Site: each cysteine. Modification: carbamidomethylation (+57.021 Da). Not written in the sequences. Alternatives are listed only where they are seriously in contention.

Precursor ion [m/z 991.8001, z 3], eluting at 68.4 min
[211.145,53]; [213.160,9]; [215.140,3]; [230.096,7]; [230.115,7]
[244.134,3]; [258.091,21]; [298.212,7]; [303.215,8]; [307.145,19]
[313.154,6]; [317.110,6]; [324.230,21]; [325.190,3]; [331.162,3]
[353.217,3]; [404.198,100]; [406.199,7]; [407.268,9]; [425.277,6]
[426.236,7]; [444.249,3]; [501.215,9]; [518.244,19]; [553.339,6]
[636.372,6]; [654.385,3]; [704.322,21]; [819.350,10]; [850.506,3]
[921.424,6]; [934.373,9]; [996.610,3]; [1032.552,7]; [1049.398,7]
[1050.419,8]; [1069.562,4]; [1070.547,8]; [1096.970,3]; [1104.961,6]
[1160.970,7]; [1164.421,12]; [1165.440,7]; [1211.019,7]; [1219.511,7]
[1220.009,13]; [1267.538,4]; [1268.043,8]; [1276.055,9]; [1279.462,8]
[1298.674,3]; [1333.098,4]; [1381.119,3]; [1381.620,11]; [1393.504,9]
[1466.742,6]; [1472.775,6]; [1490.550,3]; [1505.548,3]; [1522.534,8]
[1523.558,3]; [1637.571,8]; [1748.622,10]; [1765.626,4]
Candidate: LVPILTQTLTKQDENDDDDDWNPCK (near certain, 99%)
Formula: C126H197N33O48S; Monoisotopic mass: 2972.3709 Da; Intensity explained: 73%; Bond coverage: 17 of 24; Taxon: Homo sapiens; Precursor neutral mass: 2972.378 Da; Residues whose order the peaks leave open: L1-V2, P3-I4, T6-Q7, T8-K11, C24-K25
Interpreted peaks: 211.15 -> internal-PI | 213.16 -> b2+ | 215.14 -> internal-LT | 230.10 -> internal-PC-CO | 230.12 -> internal-TQ | 258.09 -> internal-PC | 307.15 -> y2+ | 313.15 -> internal-TQT-H2O | 324.23 -> internal-PIL | 331.16 -> internal-TQT | 404.20 -> y3+ | 425.28 -> internal-PILT | 444.25 -> internal-LTQT | 501.22 -> y4-NH3+ | 518.24 -> y4+ | 553.34 -> internal-PILTQ | 654.39 -> internal-PILTQT | 704.32 -> y5+ | 819.35 -> y6+ | 934.37 -> y7+ | 1049.40 -> y8+ | 1104.96 -> y18++ | 1164.42 -> y9+ | 1219.51 -> y20++ | 1220.01 -> y20++ 13C | 1267.54 -> y21-NH3++ | 1268.04 -> y21-NH3++ 13C | 1276.06 -> y21++ | 1279.46 -> y10+ | 1381.12 -> y23++ | 1393.50 -> y11+ | 1522.53 -> y12+ | 1637.57 -> y13+ | 1748.62 -> y14-NH3+ | 1765.63 -> y14+

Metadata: Biological source: Homo sapiens. Ion dissociation was performed by HCD.